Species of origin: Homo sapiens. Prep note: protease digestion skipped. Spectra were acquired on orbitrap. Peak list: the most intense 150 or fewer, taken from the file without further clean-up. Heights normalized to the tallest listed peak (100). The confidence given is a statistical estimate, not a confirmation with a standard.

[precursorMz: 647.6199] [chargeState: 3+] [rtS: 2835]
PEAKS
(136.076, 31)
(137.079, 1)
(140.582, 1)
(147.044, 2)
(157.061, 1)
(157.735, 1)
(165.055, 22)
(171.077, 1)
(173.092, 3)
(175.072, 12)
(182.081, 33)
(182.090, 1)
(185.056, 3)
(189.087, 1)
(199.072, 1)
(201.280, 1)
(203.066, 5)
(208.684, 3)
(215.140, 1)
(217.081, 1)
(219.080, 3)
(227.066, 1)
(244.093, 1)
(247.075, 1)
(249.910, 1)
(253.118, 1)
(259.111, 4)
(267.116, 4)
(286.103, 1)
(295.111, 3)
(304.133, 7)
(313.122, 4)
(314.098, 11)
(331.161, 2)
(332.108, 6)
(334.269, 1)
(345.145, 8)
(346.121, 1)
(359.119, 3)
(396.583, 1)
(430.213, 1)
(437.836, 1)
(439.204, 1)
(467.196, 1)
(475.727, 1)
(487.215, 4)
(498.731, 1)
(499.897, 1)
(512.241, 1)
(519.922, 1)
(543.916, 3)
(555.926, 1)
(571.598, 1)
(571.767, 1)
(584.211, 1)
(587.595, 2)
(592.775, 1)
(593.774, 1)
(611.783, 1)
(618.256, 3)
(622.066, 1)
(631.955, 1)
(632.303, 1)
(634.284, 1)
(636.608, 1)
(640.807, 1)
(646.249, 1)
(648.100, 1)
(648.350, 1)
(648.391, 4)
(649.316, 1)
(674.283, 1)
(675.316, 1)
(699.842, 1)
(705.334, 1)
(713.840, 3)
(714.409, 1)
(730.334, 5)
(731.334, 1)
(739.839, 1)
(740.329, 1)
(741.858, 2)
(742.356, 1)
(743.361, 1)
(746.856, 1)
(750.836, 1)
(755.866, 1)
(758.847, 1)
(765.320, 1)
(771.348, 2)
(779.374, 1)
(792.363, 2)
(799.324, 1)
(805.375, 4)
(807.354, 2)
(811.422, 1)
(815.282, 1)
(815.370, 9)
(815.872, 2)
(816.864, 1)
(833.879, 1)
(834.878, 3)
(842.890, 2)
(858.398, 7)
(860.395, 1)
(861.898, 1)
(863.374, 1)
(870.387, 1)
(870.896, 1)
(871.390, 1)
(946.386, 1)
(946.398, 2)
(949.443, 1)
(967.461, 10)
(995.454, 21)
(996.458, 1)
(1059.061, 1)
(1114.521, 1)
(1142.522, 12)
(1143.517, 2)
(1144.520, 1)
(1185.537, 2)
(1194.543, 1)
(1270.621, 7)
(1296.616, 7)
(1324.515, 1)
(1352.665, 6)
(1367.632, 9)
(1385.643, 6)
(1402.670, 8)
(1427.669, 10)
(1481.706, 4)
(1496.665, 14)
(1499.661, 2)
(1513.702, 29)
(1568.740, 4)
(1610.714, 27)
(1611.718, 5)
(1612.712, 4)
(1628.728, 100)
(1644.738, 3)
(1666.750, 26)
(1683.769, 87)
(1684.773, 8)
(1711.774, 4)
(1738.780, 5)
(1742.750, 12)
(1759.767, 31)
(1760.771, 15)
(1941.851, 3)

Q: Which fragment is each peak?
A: 182.081 = y1 +Y | 313.122 = y2 +M | 799.324 = y6 | 946.398 = y7 +F | 1496.665 = y11 | 805.375 = y12 2+ +I | 1738.780 = y13 +E | 203.066 = b2 +DS | 332.108 = b3 +E | 730.334 = b6 +IER | 858.398 = b7 +Q | 995.454 = b8 +H | 1142.522 = b9 +F | 571.767 = b9 2+ | 1270.621 = b10 +K | 1385.643 = b11 +D | 1513.702 = b12 +Q | 1628.728 = b13 +D | 1759.767 = b14 +M | 295.111 = y2-H2O | 185.056 = b2-H2O | 314.098 = b3-H2O | 1610.714 = b13-H2O | 1742.750 = b14-NH3 | 175.072 = a2 | 967.461 = a8 | 1114.521 = a9 | 189.087 = internal SE-CO | 199.072 = internal SE-H2O | 217.081 = internal SE | 219.080 = internal DM-CO | 244.093 = internal DQ | 247.075 = internal DM | 359.119 = internal DQD | 487.215 = internal KDQD | 136.076 = imm. Y | 137.079 = imm. Y 13C | 731.334 = b6 13C | 996.458 = b8 13C | 1143.517 = b9 13C | 1144.520 = b9 13C2 | 1611.718 = b13-H2O 13C | 1612.712 = b13-H2O 13C2 | 1760.771 = b14 13C

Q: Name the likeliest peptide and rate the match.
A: DSEIERQHFKDQDMY - 99%